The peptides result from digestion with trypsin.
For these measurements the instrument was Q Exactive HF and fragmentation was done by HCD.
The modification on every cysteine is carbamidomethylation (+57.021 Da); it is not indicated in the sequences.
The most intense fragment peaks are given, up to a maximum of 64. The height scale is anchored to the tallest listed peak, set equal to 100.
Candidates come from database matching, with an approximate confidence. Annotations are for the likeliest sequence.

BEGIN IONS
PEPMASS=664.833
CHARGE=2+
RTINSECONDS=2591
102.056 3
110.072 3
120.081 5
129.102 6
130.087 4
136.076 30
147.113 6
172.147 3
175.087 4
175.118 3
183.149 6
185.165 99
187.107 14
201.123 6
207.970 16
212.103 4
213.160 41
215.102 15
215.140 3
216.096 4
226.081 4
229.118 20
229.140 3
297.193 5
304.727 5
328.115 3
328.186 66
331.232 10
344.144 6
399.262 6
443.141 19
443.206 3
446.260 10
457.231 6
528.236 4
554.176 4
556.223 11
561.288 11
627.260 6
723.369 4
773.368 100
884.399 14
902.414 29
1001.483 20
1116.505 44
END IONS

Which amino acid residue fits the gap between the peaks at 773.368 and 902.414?
They sit 129.046 apart, and that matches glutamate (E) (residue mass 129.043).

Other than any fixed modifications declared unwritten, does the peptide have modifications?
Yes, namely deamidation on N8.

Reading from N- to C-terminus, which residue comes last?
The residue is lysine (K).

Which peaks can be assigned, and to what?
y7 = 773.368; a2 = 185.165; b3 = 328.186; y10 = 1116.505; b2 = 213.160; y8 = 902.414; y9 = 1001.483; internal LD = 229.118; internal PDN[Deamidated]D = 443.141; internal DV = 215.102; internal DV-CO = 187.107; y8-H2O = 884.399; y5 = 561.288; internal PDN[Deamidated]DL = 556.223; y3 = 331.232; y4 = 446.260; internal LDVE = 457.231; y1 = 147.113; y2-NH3 = 201.123; y1-H2O = 129.102; internal PDN[Deamidated]DLA = 627.260; internal DVE = 344.144; y1-NH3 = 130.087; internal PDN[Deamidated] = 328.115; immonium E = 102.056

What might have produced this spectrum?
VLDVEPDN[Deamidated]DLAK
Probability correct: 0.99

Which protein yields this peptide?
Sperm-associated antigen 1 (SPAG1, Q07617), residues 302 to 313.

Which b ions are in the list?
b2 and b3.

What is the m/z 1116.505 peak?
The ion observed at m/z 1116.505 is y10. It represents the last 10 residues (DVEPDNDLAK), charge 1+.